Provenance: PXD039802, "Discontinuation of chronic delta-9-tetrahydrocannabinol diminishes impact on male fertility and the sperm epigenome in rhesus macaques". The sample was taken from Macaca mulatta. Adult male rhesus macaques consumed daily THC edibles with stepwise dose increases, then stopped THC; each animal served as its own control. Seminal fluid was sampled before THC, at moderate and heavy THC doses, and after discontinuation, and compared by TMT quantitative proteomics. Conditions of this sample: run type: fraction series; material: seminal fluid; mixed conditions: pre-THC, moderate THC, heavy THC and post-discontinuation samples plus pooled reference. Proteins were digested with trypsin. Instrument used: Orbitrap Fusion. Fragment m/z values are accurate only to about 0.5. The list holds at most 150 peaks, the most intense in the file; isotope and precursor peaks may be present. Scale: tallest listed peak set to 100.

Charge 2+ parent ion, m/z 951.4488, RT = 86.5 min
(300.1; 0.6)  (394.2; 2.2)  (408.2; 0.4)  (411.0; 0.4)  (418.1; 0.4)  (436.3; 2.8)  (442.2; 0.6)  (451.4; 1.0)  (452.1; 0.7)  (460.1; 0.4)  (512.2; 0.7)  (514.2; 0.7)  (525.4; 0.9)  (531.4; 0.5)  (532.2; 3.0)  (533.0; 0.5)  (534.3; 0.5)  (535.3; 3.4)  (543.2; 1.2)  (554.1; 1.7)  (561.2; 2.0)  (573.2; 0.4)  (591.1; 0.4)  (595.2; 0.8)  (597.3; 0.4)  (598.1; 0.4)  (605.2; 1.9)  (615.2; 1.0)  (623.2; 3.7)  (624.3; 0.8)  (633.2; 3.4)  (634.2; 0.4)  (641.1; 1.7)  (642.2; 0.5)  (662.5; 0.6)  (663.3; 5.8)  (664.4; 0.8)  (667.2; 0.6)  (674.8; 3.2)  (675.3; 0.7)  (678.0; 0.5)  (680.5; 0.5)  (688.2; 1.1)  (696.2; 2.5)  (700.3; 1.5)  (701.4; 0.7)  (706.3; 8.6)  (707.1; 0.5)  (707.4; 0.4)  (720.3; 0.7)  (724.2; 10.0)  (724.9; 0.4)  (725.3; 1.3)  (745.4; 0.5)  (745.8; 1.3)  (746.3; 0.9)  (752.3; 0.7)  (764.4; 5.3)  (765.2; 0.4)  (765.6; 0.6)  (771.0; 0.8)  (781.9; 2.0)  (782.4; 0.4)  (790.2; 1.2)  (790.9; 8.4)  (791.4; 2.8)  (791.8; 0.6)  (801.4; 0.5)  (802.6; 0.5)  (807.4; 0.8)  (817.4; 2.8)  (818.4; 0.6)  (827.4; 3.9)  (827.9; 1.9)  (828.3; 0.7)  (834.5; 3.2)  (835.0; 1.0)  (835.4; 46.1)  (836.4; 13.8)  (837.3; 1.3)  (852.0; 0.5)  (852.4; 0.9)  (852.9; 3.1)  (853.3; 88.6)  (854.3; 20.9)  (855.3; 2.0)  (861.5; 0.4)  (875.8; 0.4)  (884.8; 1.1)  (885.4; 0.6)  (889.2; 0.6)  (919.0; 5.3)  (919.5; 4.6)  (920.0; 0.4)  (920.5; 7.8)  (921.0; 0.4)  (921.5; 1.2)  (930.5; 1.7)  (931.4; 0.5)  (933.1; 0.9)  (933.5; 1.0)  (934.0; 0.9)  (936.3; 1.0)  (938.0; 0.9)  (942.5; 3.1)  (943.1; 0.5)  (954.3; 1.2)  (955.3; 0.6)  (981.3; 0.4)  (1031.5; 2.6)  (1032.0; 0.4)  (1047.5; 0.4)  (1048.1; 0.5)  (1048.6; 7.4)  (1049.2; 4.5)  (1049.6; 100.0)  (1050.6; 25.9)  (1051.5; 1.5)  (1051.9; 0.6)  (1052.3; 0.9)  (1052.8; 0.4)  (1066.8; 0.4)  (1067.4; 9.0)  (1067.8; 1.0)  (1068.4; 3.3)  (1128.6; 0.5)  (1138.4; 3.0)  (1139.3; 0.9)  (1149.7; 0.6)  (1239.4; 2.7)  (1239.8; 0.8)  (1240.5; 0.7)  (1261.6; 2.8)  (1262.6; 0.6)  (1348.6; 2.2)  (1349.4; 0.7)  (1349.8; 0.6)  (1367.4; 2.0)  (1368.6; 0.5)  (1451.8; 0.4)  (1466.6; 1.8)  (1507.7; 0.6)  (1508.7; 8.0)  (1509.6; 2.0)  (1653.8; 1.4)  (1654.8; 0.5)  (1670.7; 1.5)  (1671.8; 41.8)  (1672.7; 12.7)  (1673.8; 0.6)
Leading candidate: [+304.2071]-MVQTALTPDSC[+57.0215]YPD (prob. 99%)
Modifications: a TMTpro tag on the N-terminus and carbamidomethylation on C11 | Calculated mass: 1900.8871 Da | Matched intensity: 72% | Bonds covered: 10 of 13 | From protein: Joining chain of multimeric IgA and IgM (JCHAIN, A0A5F7ZI29) | Protein positions: 202-215 | Organism: Macaca mulatta | Precursor neutral mass: 1900.883 Da
Annotation:
mz,ion
394.2,y3
853.3,y7
1067.4,y9
1138.4,y10
1239.4,y11
436.3,b1
535.3,b2
663.3,b3
764.4,b4
835.4,b5
1049.6,b7
1261.6,b9
1348.6,b10
1508.7,b11
1671.8,b12
623.2,y5-H2O
817.4,b5-H2O
1031.5,b7-H2O
920.5,a6
942.5,parent-H2O++
624.3,y5-H2O 13C
664.4,b3 13C
765.2,b4 13C
836.4,b5 13C
854.3,y7 13C
1050.6,b7 13C
1139.3,y10 13C
1262.6,b9 13C
1349.4,b10 13C
1509.6,b11 13C
1672.7,b12 13C